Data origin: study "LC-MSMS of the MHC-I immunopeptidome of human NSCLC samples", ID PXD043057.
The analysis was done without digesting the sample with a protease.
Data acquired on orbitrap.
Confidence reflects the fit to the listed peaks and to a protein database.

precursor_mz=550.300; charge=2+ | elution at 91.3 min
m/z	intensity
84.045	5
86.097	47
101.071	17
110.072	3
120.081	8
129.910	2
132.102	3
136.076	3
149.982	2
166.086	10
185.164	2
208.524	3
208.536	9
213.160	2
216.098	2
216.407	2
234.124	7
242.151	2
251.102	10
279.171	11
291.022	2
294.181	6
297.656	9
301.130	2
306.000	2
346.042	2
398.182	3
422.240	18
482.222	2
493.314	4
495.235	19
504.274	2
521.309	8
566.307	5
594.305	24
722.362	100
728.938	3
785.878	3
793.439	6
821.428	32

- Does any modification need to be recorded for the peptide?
  No, none to report.

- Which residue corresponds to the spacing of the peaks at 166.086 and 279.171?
  Between the peaks lies a gap of 113.085, matching leucine or isoleucine (L/I), for which the residue mass is 113.084.

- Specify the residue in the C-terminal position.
  Phenylalanine, written F.

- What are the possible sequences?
  HYPPVQVLF
Confidence: 99%

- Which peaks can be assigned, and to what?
  166.086,y1
279.171,y2
301.130,b2
398.182,b3
495.235,b4
594.305,b5
297.656,b5++
722.362,b6
821.428,b7
566.307,a5
793.439,a7
185.164,VL-CO internal
213.160,VL internal
294.181,PPV internal
422.240,PPVQ internal
521.309,PPVQV internal
84.045,imm. Q-NH3
86.097,imm. L/I
101.071,imm. Q
110.072,imm. H
120.081,imm. F
136.076,imm. Y

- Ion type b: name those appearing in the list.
  b2, b3, b4, b5, b6 and b7.